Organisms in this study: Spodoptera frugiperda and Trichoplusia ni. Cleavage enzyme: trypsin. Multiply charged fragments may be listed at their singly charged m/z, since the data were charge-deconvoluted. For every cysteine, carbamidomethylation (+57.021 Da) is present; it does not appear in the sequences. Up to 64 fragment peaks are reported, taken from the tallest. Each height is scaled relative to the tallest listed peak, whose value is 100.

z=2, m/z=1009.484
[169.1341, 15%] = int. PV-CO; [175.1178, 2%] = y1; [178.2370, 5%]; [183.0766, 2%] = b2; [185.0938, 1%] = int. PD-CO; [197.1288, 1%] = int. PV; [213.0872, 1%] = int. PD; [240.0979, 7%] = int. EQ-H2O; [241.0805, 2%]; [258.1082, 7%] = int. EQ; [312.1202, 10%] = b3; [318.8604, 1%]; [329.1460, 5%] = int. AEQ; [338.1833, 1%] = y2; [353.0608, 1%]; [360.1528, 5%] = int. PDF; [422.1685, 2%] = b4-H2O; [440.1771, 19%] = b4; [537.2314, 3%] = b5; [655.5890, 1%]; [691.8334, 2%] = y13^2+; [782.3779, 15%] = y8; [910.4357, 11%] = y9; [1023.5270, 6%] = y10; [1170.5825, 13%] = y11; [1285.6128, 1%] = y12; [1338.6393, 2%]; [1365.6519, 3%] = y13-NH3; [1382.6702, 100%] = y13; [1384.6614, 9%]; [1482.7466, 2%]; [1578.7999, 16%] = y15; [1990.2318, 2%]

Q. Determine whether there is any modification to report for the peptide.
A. Yes, it carries cyclisation to pyroglutamate on the N-terminus.

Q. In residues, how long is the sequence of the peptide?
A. A total of 19 residues.

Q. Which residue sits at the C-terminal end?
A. Arginine, i.e. R.

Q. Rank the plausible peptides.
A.
1. [Gln->pyro-Glu]-QAEQPVPDFLQGGGTATYR, very strong